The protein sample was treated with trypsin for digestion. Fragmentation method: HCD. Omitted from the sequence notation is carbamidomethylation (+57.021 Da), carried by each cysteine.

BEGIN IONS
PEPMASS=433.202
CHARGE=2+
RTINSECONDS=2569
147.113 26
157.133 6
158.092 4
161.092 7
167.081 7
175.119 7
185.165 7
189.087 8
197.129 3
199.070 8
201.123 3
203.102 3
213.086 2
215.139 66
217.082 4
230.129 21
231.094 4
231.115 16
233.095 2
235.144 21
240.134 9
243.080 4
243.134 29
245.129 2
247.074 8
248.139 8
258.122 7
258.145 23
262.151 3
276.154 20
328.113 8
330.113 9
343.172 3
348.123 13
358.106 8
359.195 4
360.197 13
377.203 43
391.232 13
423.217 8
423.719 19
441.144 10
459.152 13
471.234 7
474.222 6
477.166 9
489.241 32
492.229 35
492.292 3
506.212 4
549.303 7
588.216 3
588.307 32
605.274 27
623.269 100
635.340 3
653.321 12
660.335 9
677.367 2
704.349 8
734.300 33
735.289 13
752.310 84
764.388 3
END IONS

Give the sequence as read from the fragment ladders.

Precursor m/z 433.202 at 2+ works out to 864.389 Da neutral mass.

y series | from C-terminus | start H2O + H+ (19.018):
y1 147.113: +128.095 = K
y2 276.154: +129.041 = E
y3 377.203: +101.049 = T
y4 492.229: +115.026 = D
y5 623.269: +131.040 = M
y6 752.310: +129.041 = E
MH+ exceeds the last y ion by 113.09, corresponding to L/I

This spectrum was matched to IEMDTEK, which has a computed mass of 864.390 Da. The steps do not tell L from I, so the letters chosen there are not shown by the ladders.

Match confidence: very strong
Marked peaks: y1 at 147.113 | int. DT-CO at 189.087 | int. DT-H2O at 199.070 | a2 at 215.139 | int. DT at 217.082 | b2 at 243.134 | int. MD at 247.074 | y2-H2O at 258.145 | y2 at 276.154 | int. MDT-H2O at 330.113 | int. MDT at 348.123 | y3-H2O at 359.195 | y3 at 377.203 | y4-H2O at 474.222 | int. EMDT at 477.166 | y4 at 492.229 | y5 at 623.269 | y6-H2O at 734.300 | y6-NH3 at 735.289 | y6 at 752.310